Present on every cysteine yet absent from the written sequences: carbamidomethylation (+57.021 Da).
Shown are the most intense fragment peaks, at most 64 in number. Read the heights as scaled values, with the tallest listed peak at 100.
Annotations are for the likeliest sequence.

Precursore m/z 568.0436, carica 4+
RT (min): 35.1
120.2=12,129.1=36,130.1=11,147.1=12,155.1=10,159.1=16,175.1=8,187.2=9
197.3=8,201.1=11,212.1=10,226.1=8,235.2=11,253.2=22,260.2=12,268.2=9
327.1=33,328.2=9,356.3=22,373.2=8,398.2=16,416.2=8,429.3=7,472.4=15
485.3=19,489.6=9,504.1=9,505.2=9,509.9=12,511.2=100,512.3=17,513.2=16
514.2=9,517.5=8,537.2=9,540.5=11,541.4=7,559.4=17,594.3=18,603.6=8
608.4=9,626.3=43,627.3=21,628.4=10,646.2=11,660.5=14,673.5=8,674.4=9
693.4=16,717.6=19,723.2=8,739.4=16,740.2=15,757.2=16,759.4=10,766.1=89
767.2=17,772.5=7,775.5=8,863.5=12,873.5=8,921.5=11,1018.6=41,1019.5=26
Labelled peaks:
ion	m/z
y1	147.1
y2	260.2
y4	517.5
y5	646.2
y7	921.5
y8	1018.6
y8++	509.9
y10++	660.5
y11++	717.6
y12++	766.1
y12+++	511.2
b4	472.4
b7	739.4
y1-H2O	129.1
b6-H2O	608.4
a2	201.1
b6 or b11++	626.3
imm F	120.2
imm W	159.1
y8 isotope	1019.5
Peptide call: VEKDPGIPNDWPFKEQELK (prob. 99%)
Elemental formula: C104H157N25O32 | Calculated monoisotopic mass: 2268.1426 Da | Matched intensity: 49% | Bond coverage: 10 of 18 | Observed mass: 2268.145 Da | Residues whose order the peaks leave open: V1-D4, P5-I7, D10-W11, F13-K14, Q16-E17

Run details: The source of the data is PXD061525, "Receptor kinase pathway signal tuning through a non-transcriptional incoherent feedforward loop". The sample under study is from Arabidopsis thaliana. Recorded for this sample: treatment: mock; material: seedlings; time: 2 h treatment; extract: anti-GFP immunoprecipitate, MAKR5 gel band 60-100 kDa. Protease used: trypsin. Instrument for these spectra: Orbitrap Fusion. Fragment tolerance: 0.5 m/z.